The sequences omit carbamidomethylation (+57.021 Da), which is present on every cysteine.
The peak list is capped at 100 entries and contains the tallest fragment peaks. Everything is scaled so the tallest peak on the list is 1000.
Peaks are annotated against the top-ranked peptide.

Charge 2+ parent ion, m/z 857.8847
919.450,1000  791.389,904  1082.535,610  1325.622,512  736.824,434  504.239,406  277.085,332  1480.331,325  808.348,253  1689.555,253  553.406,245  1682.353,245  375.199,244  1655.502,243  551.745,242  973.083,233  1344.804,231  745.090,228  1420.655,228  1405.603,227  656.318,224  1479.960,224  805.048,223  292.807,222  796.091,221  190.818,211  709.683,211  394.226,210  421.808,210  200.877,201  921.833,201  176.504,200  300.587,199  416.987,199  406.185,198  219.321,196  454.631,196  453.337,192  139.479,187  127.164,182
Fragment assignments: 375.199 y3 +AER | 504.239 y4 +E | 791.389 y7 +SSI | 919.450 y8 +Q | 1325.622 y11 +ENY | 736.824 y12^2 +M[Oxidation]
Rank 1: LEM[Oxidation]ENYQSSIEAER (65%)
Neutral mass: 1713.755 Da

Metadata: Sample organism: Saccharomyces cerevisiae. Sample conditions: material: mitochondria (mitoplasts); genotype: wild type; extract: anti-succinyllysine enrichment. Peptides were produced with trypsin as the protease. Fragment spectra were generated by HCD and measured on LTQ Orbitrap Elite.